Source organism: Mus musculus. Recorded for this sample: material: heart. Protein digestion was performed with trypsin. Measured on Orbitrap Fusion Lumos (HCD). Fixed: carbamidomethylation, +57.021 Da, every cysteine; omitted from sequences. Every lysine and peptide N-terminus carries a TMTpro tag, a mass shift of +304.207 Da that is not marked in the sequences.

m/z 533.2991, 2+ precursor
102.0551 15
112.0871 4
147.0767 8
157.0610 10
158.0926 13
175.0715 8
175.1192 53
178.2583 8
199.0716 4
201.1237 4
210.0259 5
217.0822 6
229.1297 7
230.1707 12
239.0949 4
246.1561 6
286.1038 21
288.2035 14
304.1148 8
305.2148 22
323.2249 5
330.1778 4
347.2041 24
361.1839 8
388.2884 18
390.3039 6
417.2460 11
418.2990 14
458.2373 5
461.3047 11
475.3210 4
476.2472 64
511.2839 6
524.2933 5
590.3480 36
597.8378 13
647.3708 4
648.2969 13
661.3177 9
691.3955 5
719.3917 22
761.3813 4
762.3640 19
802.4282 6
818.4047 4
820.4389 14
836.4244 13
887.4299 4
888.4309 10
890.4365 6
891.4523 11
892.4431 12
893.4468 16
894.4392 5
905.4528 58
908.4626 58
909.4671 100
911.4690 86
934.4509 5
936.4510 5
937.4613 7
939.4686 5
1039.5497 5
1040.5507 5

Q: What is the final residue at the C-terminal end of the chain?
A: R, arginine.

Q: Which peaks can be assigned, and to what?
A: 175.1192 (y1 +R); 246.1561 (y2 +A); 347.2041 (y3 +T); 476.2472 (y4 +E); 648.2969 (y6 +GD); 418.2990 (b1 +I); 475.3210 (b2 +G); 590.3480 (b3 +D); 719.3917 (b4 +E); 820.4389 (b5 +T); 158.0926 (y1-NH3); 229.1297 (y2-NH3); 330.1778 (y3-NH3); 458.2373 (y4-H2O); 802.4282 (b5-H2O); 390.3039 (a1); 691.3955 (a4); 524.2933 (prec-H2O++); 102.0551 (immonium E); 112.0871 (immonium R-NH3); 305.2148 (intact tag)

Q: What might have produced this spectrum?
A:
#1 IGDETAR (99%)

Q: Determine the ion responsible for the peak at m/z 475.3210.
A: The ion b2 gives the peak at m/z 475.3210; it corresponds to the first 2 residues (IG), charge 1+.

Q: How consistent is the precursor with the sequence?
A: Against the calculated m/z of 533.2966, the error is +4.7 ppm.